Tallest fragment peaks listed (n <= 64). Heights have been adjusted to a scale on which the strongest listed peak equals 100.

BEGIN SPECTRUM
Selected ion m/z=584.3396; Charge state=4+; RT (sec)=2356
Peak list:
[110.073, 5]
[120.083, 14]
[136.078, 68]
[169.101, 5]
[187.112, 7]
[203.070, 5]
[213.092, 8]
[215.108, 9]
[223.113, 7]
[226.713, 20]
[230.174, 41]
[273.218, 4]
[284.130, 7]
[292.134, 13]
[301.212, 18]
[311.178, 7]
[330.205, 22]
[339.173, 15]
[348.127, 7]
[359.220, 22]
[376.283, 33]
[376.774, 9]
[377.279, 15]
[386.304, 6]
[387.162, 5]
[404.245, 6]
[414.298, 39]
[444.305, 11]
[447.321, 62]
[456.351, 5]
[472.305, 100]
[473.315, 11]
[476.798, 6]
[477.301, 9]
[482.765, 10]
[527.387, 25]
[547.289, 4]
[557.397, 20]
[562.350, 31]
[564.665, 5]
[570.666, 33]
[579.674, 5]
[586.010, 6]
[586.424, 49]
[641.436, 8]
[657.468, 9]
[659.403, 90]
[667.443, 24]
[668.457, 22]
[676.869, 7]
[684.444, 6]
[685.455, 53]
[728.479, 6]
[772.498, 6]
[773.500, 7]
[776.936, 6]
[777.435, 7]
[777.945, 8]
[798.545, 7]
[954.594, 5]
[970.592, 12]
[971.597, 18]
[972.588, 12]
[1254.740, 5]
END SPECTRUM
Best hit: [TMT6plex]-AIIGTIGDVDSYQLPDAK[TMT6plex]
P(correct): 0.99
Modified residues: a TMT 6/10/11-plex tag on the N-terminus and a TMT 6/10/11-plex tag on K18
Calculated monoisotopic mass: 2333.2884 Da
Precursor error: +17.5 ppm
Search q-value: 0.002
Neutral mass: 2333.329 Da
Residues the ladder does not order: G4-T5, G7-D8, V9-Q13
Ions assigned: y(1) at 376.283 | y(2) at 447.321 | y(3) at 562.350 | y(4) at 659.403 | y(4)^2+ at 330.205 | y(5) at 772.498 | b(1) at 301.212 | b(2) at 414.298 | b(3) at 527.387 | b(5) at 685.455 | b(6) at 798.545 | b(8) at 970.592 | b(5)-H2O at 667.443 | a(1) at 273.218 | a(2) at 386.304 | a(5) at 657.468 | int(DV-CO) at 187.112 | int(DS) at 203.070 | int(PD) at 213.092 | int(DV) at 215.108 | int(PDA) at 284.130 | int(YQ) at 292.134 | int(GDVD) at 387.162 | immonium Y at 136.078 | cleaved tag at 230.174

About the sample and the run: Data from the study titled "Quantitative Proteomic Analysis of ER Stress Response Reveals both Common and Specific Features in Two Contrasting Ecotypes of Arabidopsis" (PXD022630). Organism of origin: Arabidopsis thaliana. Sample details: material: whole seedlings. Protease used: trypsin. MS2 spectra: HCD, acquired on Q Exactive.